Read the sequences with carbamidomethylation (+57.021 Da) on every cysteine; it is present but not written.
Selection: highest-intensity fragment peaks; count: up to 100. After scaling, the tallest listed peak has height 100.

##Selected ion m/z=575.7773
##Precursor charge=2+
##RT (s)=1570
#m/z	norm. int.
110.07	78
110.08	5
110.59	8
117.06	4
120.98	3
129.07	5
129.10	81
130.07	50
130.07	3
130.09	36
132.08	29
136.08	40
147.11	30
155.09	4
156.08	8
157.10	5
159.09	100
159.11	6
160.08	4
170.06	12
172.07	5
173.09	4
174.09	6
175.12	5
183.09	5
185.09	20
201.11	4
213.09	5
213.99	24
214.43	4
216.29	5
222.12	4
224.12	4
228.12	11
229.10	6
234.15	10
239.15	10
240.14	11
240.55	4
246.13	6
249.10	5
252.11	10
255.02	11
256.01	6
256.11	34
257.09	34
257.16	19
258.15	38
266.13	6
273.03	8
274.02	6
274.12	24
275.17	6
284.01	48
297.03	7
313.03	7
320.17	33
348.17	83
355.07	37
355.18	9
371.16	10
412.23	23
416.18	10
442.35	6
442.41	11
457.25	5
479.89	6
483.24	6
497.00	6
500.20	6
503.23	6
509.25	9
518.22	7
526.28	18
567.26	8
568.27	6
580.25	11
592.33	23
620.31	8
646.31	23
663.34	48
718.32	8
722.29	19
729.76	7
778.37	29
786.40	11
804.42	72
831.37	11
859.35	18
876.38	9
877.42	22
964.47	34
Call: WSVDHNHQK
Estimated probability: 99%
Mods: none | Molecular formula: C50H71N17O15 | Protein: Exonuclease 3'-5' domain-containing protein 2 (EXD2, Q9NVH0)
Annotation: 110.07 (immonium H); 129.10 (y1-H2O); 130.09 (y1-NH3); 147.11 (y1); 159.09 (immonium W); 246.13 (a2); 256.11 (b2-H2O); 257.16 (y2-H2O); 258.15 (y2-NH3); 274.12 (b2); 275.17 (y2); 355.18 (b3-H2O); 412.23 (y3); 509.25 (y4-NH3); 526.28 (y4); 567.26 (p-NH3 2+); 646.31 (y5-NH3); 663.34 (y5); 722.29 (b6-NH3); 778.37 (y6); 859.35 (b7-NH3); 876.38 (b7); 877.42 (y7); 964.47 (y8)

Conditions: This one is from Homo sapiens. Fragmentation was done with HCD.